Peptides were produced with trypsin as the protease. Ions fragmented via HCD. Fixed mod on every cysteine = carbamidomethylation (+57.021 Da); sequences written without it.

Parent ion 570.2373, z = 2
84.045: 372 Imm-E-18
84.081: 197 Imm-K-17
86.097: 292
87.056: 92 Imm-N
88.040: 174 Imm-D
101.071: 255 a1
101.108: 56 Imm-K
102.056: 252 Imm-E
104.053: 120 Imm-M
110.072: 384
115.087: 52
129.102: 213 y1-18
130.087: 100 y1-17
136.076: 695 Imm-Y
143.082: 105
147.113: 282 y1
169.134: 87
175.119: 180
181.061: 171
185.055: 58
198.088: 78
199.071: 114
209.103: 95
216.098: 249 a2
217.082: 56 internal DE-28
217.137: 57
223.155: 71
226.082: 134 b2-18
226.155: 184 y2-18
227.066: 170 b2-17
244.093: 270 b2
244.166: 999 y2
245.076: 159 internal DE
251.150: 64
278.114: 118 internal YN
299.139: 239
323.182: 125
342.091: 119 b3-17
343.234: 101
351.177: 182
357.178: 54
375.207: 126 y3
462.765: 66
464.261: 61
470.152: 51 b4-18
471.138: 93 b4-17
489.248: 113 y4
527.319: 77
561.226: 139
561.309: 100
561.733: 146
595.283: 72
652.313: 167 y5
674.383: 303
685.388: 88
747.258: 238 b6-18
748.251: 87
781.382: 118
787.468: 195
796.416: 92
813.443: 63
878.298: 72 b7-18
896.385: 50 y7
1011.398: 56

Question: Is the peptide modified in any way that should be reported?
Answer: No, none to report.

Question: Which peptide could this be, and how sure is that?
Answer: QDDEYNMPK
Confidence: 99%
Likely also present: AAAHILAVSER (2+), giving 143.08 (b2) | 175.12 (y1) | 351.18 (b4) | 464.26 (b5) | 674.38 (y6) | 787.47 (y7)